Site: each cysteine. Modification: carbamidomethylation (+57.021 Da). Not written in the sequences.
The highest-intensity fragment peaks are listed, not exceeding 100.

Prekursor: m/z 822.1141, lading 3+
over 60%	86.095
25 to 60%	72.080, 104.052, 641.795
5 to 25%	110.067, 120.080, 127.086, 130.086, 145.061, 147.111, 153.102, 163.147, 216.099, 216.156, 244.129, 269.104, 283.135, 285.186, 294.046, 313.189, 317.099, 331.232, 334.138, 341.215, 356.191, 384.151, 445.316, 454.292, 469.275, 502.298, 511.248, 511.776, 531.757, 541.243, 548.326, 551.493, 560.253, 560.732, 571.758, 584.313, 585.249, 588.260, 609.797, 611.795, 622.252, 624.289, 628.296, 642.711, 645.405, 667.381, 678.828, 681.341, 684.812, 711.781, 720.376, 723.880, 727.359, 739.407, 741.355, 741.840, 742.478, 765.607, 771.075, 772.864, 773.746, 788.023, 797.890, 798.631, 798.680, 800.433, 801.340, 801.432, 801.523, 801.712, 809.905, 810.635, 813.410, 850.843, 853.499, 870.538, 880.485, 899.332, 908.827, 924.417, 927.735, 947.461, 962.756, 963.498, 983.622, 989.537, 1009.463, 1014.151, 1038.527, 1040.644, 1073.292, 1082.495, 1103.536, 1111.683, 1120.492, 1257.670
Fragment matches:
147.111 → y1 +K
331.232 → y3 +AL
742.478 → y7
870.538 → y8 +Q
983.622 → y9 +I
1040.644 → y10 +G
1111.683 → y11 +A
269.104 → b2 +MH
681.341 → b6
924.417 → b9 +GGE
585.249 → b11++ +MN
641.795 → b12++ +L
741.355 → b15++ +AAG
797.890 → b16++ +I
130.086 → y1-NH3
853.499 → y8-NH3
341.215 → internal-IQV
72.080 → immonium V
86.095 → immonium L/I
104.052 → immonium M
Candidate sequences:
1. MHGLEIGGEMNLAAGIQVAQLALK (probable, 90%)
Error: +9.2 ppm
Explained intensity: 31%
Backbone bonds with an ion: 12 of 23
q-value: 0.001
From protein: 26S proteasome non-ATPase regulatory subunit 4 homolog (L484_026664, W9T0R3)
Residues: 76-99
Stretches of unproven order: M1-H2, G3-I6, G7-E9, M10-N11, V18-L21, A22-L23

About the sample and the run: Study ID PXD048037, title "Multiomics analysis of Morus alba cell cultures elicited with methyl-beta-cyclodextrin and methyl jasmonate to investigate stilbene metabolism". Sample source (organism): Morus alba. Sample details: material: suspension culture cells; extract: total protein, phenol extraction, tryptic digest. The protein sample was treated with trypsin for digestion. Peptides were fragmented with CID and the spectra were recorded on 6550 iFunnel Q-TOF LC/MS.